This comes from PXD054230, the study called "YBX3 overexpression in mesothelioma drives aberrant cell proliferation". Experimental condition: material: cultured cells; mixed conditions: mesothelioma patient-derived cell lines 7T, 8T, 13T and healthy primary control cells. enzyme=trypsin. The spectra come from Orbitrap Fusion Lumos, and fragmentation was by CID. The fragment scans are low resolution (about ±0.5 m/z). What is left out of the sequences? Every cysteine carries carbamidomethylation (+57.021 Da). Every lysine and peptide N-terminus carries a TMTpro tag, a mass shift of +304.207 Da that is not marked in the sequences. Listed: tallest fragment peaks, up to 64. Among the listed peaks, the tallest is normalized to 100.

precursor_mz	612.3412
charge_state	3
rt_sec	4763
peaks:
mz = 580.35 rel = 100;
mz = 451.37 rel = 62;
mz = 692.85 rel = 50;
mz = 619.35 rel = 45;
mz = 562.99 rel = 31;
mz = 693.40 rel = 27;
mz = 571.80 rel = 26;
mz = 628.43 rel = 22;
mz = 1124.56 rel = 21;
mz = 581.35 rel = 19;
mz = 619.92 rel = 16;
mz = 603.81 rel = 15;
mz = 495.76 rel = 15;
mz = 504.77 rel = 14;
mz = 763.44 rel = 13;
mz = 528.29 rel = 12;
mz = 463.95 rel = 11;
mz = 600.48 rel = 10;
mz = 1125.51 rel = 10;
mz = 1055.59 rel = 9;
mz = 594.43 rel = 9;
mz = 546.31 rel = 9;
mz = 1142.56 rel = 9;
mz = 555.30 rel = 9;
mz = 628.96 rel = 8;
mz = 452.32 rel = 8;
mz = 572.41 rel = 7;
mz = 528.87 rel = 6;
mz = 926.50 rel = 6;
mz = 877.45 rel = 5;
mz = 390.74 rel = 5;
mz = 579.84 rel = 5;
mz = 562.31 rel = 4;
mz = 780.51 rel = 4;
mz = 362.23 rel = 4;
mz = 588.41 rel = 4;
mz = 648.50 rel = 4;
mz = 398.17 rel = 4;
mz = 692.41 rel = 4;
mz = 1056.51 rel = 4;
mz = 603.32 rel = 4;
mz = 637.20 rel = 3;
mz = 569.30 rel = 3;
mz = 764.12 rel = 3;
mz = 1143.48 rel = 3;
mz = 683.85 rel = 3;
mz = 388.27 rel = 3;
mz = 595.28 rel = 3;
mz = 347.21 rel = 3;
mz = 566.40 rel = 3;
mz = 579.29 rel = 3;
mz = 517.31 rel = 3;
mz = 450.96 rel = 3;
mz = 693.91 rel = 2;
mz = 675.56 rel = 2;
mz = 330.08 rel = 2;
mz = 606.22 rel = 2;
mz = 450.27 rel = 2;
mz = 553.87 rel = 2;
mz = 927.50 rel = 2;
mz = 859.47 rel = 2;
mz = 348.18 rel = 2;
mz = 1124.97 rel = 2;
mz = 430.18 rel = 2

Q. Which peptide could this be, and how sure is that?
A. VIMDYESLEK
Confidence in the match: very strong, 99%

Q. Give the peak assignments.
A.
y1+ 451.37
y2+ 580.35
y3+ 693.40
y3++ 347.21
y4+ 780.51
y4++ 390.74
y7++ 594.43
b2+ 517.31
b3+ 648.50
b4+ 763.44
b5+ 926.50
b5++ 463.95
b7+ 1142.56
b7++ 571.80
b8++ 628.43
b9++ 692.85
y2-H2O+ 562.31
b7-H2O+ 1124.56
b7-H2O++ 562.99
b8-H2O++ 619.35
b9-H2O++ 683.85
b6+ or y6-NH3+ 1055.59
y1+ M+1 452.32
y2+ M+1 581.35
b5+ M+1 927.50
b7+ M+1 1143.48